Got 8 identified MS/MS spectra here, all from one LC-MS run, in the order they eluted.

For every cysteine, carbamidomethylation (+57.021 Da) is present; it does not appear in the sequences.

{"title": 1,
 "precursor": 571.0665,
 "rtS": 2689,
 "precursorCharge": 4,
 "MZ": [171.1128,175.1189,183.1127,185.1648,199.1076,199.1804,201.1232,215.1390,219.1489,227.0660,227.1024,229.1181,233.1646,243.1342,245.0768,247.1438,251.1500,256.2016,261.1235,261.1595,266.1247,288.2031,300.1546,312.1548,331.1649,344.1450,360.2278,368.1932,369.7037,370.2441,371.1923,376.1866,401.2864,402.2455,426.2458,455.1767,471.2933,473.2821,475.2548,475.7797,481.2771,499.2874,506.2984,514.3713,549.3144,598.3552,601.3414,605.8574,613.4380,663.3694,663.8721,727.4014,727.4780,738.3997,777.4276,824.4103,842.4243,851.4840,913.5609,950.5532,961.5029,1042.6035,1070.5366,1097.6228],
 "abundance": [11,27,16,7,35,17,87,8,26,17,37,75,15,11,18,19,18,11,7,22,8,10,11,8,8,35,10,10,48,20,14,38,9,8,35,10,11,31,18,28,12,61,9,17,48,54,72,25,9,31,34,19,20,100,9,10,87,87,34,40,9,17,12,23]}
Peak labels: 175.1189 = y1 | 288.2031 = y2 | 402.2455 = y3 | 473.2821 = y4 | 601.3414 = y5 | 738.3997 = y6 | 369.7037 = y6++ | 851.4840 = y7 | 426.2458 = y7++ | 950.5532 = y8 | 475.7797 = y8++ | 1097.6228 = y9 | 549.3144 = y9++ | 605.8574 = y10++ | 663.3694 = y11++ | 777.4276 = y13++ | 370.2441 = b4 | 499.2874 = b5 | 598.3552 = b6 | 727.4014 = b7 | 842.4243 = b8 | 1070.5366 = b10 | 183.1127 = b2-NH3 | 481.2771 = b5-H2O | 824.4103 = b8-H2O | 471.2933 = a5 | 171.1128 = int. GL | 201.1232 = int. EV-CO | 215.1390 = int. LE-CO | 219.1489 = int. FV-CO | 227.0660 = int. ED-H2O | 229.1181 = int. EV | 233.1646 = int. LF-CO | 243.1342 = int. LE | 245.0768 = int. ED | 247.1438 = int. FV | 251.1500 = int. LH | 261.1595 = int. LF | 266.1247 = int. HQ | 300.1546 = int. GLE | 344.1450 = int. VED | 360.2278 = int. LFV | 371.1923 = int. AGLE | 376.1866 = int. DLF | 475.2548 = int. DLFV | 663.8721 = y11++ isotope
Suggested sequence: KAGLEVEDIDLFVLHQANLR via the M+1 peak
Confidence in the match: near certain
Close rivals: none in contention
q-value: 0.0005 | From protein: Beta-ketoacyl-[acyl-carrier-protein] synthase III (fabHA, C7G5K6)

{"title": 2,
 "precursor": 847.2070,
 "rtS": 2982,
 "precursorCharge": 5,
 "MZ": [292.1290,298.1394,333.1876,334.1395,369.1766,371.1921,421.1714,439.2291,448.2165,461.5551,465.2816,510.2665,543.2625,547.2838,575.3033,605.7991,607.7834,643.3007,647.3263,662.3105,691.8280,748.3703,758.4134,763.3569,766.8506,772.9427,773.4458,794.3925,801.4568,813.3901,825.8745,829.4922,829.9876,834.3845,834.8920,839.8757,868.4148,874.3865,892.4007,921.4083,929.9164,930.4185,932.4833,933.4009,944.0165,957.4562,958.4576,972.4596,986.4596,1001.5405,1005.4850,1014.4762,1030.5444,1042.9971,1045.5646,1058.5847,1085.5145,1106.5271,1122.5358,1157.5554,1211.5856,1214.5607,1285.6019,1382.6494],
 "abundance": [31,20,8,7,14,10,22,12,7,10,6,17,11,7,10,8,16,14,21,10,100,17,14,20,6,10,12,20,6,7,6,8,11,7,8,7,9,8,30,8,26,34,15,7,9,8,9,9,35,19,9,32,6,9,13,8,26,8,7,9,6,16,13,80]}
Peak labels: 439.2291 = y3 | 510.2665 = y4 | 647.3263 = y5 | 794.3925 = y6 | 957.4562 = y7 | 1014.4762 = y8 | 1085.5145 = y9 | 543.2625 = y9++ | 1214.5607 = y10 | 607.7834 = y10++ | 1285.6019 = y11 | 643.3007 = y11++ | 1382.6494 = y12 | 691.8280 = y12++ | 461.5551 = y12+++ | 748.3703 = y13++ | 958.4576 = y16++ | 933.4009 = b8 | 766.8506 = b13++ | 929.9164 = b15++ | 986.4596 = b16++ | 1042.9971 = b17++ | 1157.5554 = b20++ | 868.4148 = y15-NH3++ | 839.8757 = b14-NH3++ | 921.4083 = b15-NH3++ | 292.1290 = int. YQ | 298.1394 = int. PAE | 369.1766 = int. PAEA | 371.1921 = int. QEI | 421.1714 = int. YQE | 930.4185 = b15++ isotope
Suggested sequence: ITM[Oxidation]ENRGDKDENLYYIITGAYQEIPAEAGYFHATYR via the M+3 peak
Confidence in the match: very likely
Close rivals: none in contention
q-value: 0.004

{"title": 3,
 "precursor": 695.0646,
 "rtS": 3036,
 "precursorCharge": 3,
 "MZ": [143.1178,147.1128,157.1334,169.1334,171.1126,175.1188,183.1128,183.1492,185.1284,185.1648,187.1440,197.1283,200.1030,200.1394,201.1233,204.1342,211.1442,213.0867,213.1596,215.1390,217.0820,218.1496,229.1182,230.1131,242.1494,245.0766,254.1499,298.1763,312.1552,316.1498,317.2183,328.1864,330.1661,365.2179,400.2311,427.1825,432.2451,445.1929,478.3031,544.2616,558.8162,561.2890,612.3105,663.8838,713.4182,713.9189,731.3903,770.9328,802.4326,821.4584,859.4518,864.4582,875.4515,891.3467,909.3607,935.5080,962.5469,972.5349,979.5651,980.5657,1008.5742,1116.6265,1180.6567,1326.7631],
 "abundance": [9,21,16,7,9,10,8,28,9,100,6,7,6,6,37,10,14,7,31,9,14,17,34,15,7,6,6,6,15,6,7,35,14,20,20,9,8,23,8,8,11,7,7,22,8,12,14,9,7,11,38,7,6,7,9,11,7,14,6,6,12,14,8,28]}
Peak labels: 147.1128 = y1 | 218.1496 = y2 | 365.2179 = y3 | 183.1128 = y3++ | 478.3031 = y4 | 979.5651 = y8 | 1116.6265 = y9 | 558.8162 = y9++ | 1326.7631 = y11 | 663.8838 = y11++ | 713.4182 = y12++ | 770.9328 = y13++ | 821.4584 = y14++ | 935.5080 = y16++ | 213.1596 = b2 | 328.1864 = b3 | 200.1394 = y2-H2O | 201.1233 = y2-NH3 | 962.5469 = y8-NH3 | 185.1648 = a2 | 169.1334 = int. VP-CO | 183.1492 = int. PI-CO | 187.1440 = int. LT-CO | 197.1283 = int. VP | 211.1442 = int. PI | 215.1390 = int. LT | 217.0820 = int. TD | 229.1182 = int. ID | 312.1552 = int. DVP | 316.1498 = int. TDV | 330.1661 = int. DLT | 445.1929 = int. DLTD | 713.9189 = y12++ isotope | 980.5657 = y8 isotope
Suggested sequence: VIDLTDVPIHMKEILFAK via the M+1 peak
Confidence in the match: near certain
Close rivals: none in contention
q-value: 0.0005

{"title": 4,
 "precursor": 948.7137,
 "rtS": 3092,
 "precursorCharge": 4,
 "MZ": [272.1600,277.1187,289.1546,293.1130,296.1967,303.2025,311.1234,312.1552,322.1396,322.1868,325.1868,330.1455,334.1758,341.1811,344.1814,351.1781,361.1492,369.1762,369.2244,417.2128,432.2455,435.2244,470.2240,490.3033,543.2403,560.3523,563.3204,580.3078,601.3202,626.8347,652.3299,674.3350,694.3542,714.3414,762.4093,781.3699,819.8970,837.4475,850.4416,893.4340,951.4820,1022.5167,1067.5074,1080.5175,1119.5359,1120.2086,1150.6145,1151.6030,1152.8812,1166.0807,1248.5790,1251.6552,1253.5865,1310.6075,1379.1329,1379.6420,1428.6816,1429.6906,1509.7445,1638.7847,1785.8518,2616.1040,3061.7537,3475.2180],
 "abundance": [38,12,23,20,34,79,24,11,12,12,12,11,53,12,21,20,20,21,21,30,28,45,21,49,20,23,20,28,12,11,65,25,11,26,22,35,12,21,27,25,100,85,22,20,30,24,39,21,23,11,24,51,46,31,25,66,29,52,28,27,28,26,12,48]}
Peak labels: 303.2025 = y3 | 432.2455 = y4 | 652.3299 = y6 | 781.3699 = y7 | 951.4820 = y9 | 1022.5167 = y10 | 1150.6145 = y11 | 1251.6552 = y12 | 1509.7445 = y14 | 1638.7847 = y15 | 819.8970 = y15++ | 1785.8518 = y16 | 893.4340 = y16++ | 1253.5865 = y22++ | 1310.6075 = y23++ | 1379.1329 = y24++ | 1428.6816 = y25++ | 1152.8812 = y31+++ | 334.1758 = b3 | 435.2244 = b4 | 1120.2086 = b30+++ | 289.1546 = y5-H2O++ | 417.2128 = b4-H2O | 1067.5074 = b19-H2O++ | 272.1600 = int. GIT | 277.1187 = int. FE | 293.1130 = int. YE | 344.1814 = int. TEI | 351.1781 = int. VHN | 1379.6420 = y24++ isotope
Suggested sequence: YGITGVTEIVHNPSYEMLFEEETKAGLEGYEVGK via the M+2 peak
Confidence in the match: near certain
Close rivals: none in contention
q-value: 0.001 | From protein: Phosphoenolpyruvate carboxykinase (ATP) (pckA, C7GDF5)

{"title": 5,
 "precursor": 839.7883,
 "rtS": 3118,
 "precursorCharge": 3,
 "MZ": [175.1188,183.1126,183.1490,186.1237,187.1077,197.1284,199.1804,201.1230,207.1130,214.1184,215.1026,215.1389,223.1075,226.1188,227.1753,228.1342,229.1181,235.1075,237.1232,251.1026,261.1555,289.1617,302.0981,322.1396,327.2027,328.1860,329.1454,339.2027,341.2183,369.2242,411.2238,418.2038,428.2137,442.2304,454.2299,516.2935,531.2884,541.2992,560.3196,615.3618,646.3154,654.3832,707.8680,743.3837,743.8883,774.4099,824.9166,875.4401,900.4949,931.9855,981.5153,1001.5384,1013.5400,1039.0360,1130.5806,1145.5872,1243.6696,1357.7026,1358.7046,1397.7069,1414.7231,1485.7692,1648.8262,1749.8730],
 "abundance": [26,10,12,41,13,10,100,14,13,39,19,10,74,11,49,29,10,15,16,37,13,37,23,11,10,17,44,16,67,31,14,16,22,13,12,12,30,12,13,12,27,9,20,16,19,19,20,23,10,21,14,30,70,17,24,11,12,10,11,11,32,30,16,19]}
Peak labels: 175.1188 = y1 | 289.1617 = y2 | 418.2038 = y3 | 531.2884 = y4 | 646.3154 = y5 | 774.4099 = y6 | 1001.5384 = y8 | 1130.5806 = y9 | 1243.6696 = y10 | 1357.7026 = y11 | 1414.7231 = y12 | 707.8680 = y12++ | 1485.7692 = y13 | 743.3837 = y13++ | 1648.8262 = y14 | 824.9166 = y14++ | 1749.8730 = y15 | 875.4401 = y15++ | 931.9855 = y16++ | 981.5153 = y17++ | 1039.0360 = y18++ | 1145.5872 = y20++ | 227.1753 = b2 | 341.2183 = b3 | 654.3832 = b6 | 1397.7069 = y12-NH3 | 199.1804 = a2 | 186.1237 = int. NV-CO | 187.1077 = int. VD-CO | 197.1284 = int. LT-H2O | 201.1230 = int. DI-CO | 207.1130 = int. YA-CO | 214.1184 = int. NV | 215.1026 = int. VD | 215.1389 = int. LT | 228.1342 = int. IN | 229.1181 = int. DI | 235.1075 = int. YA | 327.2027 = int. INV | 328.1860 = int. DVL | 329.1454 = int. NVD | 428.2137 = int. NVDV | 442.2304 = int. INVD | 743.8883 = y13++ isotope | 1358.7046 = y11 isotope
Suggested sequence: IINVDVLTYAGNLENLKDIENR via the M+1 peak
Confidence in the match: near certain
Close rivals: none in contention
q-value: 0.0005

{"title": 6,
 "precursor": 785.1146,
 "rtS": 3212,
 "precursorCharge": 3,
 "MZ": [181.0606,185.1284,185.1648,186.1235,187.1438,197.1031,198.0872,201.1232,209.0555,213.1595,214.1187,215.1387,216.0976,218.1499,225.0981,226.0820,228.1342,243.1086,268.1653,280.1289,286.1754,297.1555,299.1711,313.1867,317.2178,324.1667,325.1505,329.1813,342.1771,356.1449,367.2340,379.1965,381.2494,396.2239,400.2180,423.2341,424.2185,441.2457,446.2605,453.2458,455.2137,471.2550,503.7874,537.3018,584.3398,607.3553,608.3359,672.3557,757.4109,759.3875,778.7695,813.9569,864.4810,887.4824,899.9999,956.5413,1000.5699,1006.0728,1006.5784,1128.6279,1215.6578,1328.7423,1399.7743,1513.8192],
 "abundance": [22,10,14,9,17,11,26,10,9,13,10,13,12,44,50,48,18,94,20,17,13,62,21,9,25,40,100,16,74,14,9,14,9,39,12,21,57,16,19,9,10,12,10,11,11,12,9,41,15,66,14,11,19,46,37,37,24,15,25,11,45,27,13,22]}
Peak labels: 218.1499 = y2 | 317.2178 = y3 | 446.2605 = y4 | 672.3557 = y6 | 759.3875 = y7 | 887.4824 = y8 | 1000.5699 = y9 | 1128.6279 = y10 | 1215.6578 = y11 | 608.3359 = y11++ | 1328.7423 = y12 | 1399.7743 = y13 | 1513.8192 = y14 | 757.4109 = y14++ | 813.9569 = y15++ | 864.4810 = y16++ | 899.9999 = y17++ | 956.5413 = y18++ | 1006.0728 = y19++ | 243.1086 = b2 | 342.1771 = b3 | 441.2457 = b4 | 201.1232 = y2-NH3 | 225.0981 = b2-H2O | 226.0820 = b2-NH3 | 324.1667 = b3-H2O | 325.1505 = b3-NH3 | 423.2341 = b4-H2O | 424.2185 = b4-NH3 | 537.3018 = b5-NH3 | 607.3553 = b6-H2O | 778.7695 = precursor-H2O+++ | 185.1284 = int. LA | 185.1648 = int. VL-CO | 186.1235 = int. NV-CO | 187.1438 = int. TI-CO | 198.0872 = int. SQ-H2O | 213.1595 = int. VL | 214.1187 = int. NV | 215.1387 = int. TI | 216.0976 = int. SQ | 228.1342 = int. IN | 268.1653 = int. LAT-H2O | 286.1754 = int. LAT | 299.1711 = int. INA | 313.1867 = int. NVV | 329.1813 = int. TIN | 356.1449 = int. PEE | 400.2180 = int. ATIN | 455.2137 = int. PEEV | 1006.5784 = y19++ isotope
Suggested sequence: QNVVLATINALSQLKSPEEVAK via the M+1 peak
Confidence in the match: near certain
Close rivals: none in contention
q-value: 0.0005 | From protein: Small ribosomal subunit protein uS5 (rpsE, C7GCY7)

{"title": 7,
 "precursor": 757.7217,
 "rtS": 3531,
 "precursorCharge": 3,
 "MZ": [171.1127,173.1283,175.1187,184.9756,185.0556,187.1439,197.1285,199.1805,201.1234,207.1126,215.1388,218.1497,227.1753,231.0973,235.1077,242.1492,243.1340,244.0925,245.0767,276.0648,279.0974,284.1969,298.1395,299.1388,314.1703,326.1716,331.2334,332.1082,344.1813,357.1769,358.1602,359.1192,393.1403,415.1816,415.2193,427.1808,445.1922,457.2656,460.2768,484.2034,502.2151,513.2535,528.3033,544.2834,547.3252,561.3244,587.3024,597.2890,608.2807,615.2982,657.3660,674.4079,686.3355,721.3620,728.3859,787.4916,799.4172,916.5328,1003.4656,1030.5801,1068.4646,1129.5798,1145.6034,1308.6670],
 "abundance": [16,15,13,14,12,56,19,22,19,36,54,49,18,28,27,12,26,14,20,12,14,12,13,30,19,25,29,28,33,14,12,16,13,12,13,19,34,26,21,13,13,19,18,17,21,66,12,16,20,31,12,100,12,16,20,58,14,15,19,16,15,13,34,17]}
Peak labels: 218.1497 = y2 | 331.2334 = y3 | 460.2768 = y4 | 561.3244 = y5 | 674.4079 = y6 | 787.4916 = y7 | 916.5328 = y8 | 1030.5801 = y9 | 1145.6034 = y10 | 1308.6670 = y11 | 201.1234 = b2 | 445.1922 = b4 | 615.2982 = b6 | 728.3859 = b7 | 799.4172 = b8 | 298.1395 = b3-H2O | 427.1808 = b4-H2O | 597.2890 = b6-H2O | 173.1283 = a2 | 587.3024 = a6 | 242.1492 = int. GIA | 284.1969 = int. LGI | 314.1703 = int. EIA | 326.1716 = int. ITE-H2O | 332.1082 = int. SDE | 344.1813 = int. ITE | 357.1769 = int. NEI | 358.1602 = int. DEL | 359.1192 = int. DNE | 393.1403 = int. YDN | 415.1816 = int. DELG | 415.2193 = int. TEIA | 457.2656 = int. EIIT
Suggested sequence: LSDELGIAYYDNEIITEIAK via the M+1 peak
Confidence in the match: near certain
Close rivals: none in contention
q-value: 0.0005

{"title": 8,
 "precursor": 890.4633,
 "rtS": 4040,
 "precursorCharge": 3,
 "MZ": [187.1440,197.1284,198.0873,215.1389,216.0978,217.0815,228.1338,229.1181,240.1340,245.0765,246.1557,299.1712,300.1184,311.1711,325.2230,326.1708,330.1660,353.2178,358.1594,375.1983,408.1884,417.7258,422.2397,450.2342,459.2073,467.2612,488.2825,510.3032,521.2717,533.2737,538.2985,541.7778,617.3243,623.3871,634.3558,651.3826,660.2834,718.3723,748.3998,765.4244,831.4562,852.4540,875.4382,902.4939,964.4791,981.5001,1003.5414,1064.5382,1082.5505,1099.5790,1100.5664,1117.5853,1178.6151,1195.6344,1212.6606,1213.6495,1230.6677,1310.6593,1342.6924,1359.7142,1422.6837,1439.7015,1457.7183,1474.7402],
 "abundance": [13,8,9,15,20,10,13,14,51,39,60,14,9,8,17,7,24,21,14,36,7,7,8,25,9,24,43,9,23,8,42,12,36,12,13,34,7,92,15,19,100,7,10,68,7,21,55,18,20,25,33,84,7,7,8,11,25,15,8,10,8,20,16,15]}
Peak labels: 246.1557 = y2 | 375.1983 = y3 | 488.2825 = y4 | 617.3243 = y5 | 718.3723 = y6 | 831.4562 = y7 | 902.4939 = y8 | 1003.5414 = y9 | 1117.5853 = y10 | 1230.6677 = y11 | 1359.7142 = y12 | 1474.7402 = y13 | 240.1340 = b3 | 353.2178 = b4 | 467.2612 = b5 | 538.2985 = b6 | 651.3826 = b7 | 765.4244 = b8 | 852.4540 = b9 | 981.5001 = b10 | 1082.5505 = b11 | 1195.6344 = b12 | 1310.6593 = b13 | 1439.7015 = b14 | 1099.5790 = y10-H2O | 1100.5664 = y10-NH3 | 1212.6606 = y11-H2O | 1213.6495 = y11-NH3 | 1342.6924 = y12-NH3 | 1457.7183 = y13-NH3 | 450.2342 = b5-NH3 | 521.2717 = b6-NH3 | 634.3558 = b7-NH3 | 748.3998 = b8-NH3 | 964.4791 = b10-NH3 | 1064.5382 = b11-H2O | 1178.6151 = b12-NH3 | 1422.6837 = b14-NH3 | 325.2230 = a4 | 510.3032 = a6 | 623.3871 = a7 | 187.1440 = int. TL-CO | 197.1284 = int. TL-H2O | 198.0873 = int. NT-H2O | 215.1389 = int. TL | 216.0978 = int. NT | 217.0815 = int. SE | 228.1338 = int. LN | 229.1181 = int. LD | 245.0765 = int. DE | 299.1712 = int. ALN | 330.1660 = int. TLD | 358.1594 = int. LDE | 459.2073 = int. ETLD
Suggested sequence: PAALNALNSETLDELNTALTEIEAR
Confidence in the match: near certain
Close rivals: none in contention
Mass error: +4.7 ppm | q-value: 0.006 | From protein: short-chain-enoyl-CoA hydratase (crt, C7G753)

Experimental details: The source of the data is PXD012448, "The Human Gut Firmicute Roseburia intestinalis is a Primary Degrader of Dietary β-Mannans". In terms of species, the sample is from Roseburia intestinalis L1-82. Mid-exponential cultures; bead-beating lysis, TCA precipitation, SDS-PAGE cut into five slices, in-gel tryptic digestion, C18 ZipTip desalting; nanoLC-MS/MS on Q Exactive; MaxQuant label-free quantification. Recorded for this sample: strain: L1-82; genome: PRJNA30005; medium: YCFA with 0.5% acetylated galactoglucomannan; time: mid-exponential phase. Enzymatic digestion was performed using trypsin. Which instrument and fragmentation? Q Exactive and HCD.